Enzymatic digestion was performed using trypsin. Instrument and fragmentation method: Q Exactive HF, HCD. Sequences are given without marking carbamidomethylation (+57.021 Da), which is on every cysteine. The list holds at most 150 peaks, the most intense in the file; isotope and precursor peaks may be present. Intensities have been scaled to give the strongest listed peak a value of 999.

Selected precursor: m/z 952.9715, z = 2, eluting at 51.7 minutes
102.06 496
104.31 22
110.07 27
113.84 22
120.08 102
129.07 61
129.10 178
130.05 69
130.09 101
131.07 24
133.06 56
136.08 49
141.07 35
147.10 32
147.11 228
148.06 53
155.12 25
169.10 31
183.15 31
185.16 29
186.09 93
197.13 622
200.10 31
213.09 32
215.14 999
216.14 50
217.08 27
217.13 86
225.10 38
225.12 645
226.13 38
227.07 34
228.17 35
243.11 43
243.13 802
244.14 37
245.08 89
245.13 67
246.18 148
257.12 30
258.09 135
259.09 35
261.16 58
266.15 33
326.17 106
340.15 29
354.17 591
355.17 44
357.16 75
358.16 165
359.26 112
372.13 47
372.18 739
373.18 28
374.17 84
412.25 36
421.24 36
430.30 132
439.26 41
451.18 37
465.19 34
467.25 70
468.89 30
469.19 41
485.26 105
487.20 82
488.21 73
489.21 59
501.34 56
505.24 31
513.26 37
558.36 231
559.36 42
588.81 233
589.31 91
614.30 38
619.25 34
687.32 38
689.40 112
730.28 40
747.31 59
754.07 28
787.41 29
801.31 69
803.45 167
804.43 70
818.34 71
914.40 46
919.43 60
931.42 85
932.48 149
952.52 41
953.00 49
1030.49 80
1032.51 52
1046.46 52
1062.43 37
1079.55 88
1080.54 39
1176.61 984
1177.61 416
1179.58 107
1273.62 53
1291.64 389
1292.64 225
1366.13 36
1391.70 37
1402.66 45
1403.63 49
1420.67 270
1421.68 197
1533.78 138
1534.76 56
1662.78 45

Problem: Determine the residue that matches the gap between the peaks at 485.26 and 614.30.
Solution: Spacing 129.04 -> glutamate (E), residue mass 129.04.

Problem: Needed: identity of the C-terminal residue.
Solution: K, lysine.

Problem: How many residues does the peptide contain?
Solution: It has 17 residues.

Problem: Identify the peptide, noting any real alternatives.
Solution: {"EIELEDPFENMGAALVK": "firm"}

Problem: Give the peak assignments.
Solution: 102.06 a1, 120.08 F immonium, 129.07 internal GA, 129.10 y1-H2O, 130.09 y1-NH3, 147.11 y1, 200.10 internal GAA, 213.09 internal DP, 215.14 a2, 216.14 a2 iso1, 217.08 internal ED-CO, 217.13 internal PF-CO, 225.12 b2-H2O, 226.13 b2-H2O iso1, 227.07 internal ED-H2O, 228.17 y2-H2O, 243.13 b2, 244.14 b2 iso1, 245.08 internal ED, 245.13 internal PF, 246.18 y2, 354.17 b3-H2O, 355.17 b3-H2O iso1, 358.16 internal LED, 359.26 y3, 372.18 b3, 373.18 b3 iso1, 374.17 internal PFE, 430.30 y4, 467.25 b4-H2O, 485.26 b4, 487.20 internal ELED, 488.21 internal PFEN, 501.34 y5, 558.36 y6, 559.36 y6 iso1, 588.81 y11^2, 589.31 y11^2 iso1, 614.30 b5, 619.25 internal PFENM, 689.40 y7, 803.45 y8, 932.48 y9, 1079.55 y10, 1080.54 y10 iso1, 1176.61 y11, 1177.61 y11 iso1, 1273.62 y12-H2O, 1291.64 y12, 1292.64 y12 iso1, 1402.66 y13-H2O, 1420.67 y13, 1421.68 y13 iso1

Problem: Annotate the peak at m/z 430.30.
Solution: Peak at m/z 430.30, assigned y4: the last 4 residues (ALVK), charge 1+.

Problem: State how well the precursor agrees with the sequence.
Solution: +2.5 ppm, based on a calculated m/z of 952.9691.

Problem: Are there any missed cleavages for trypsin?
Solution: None present.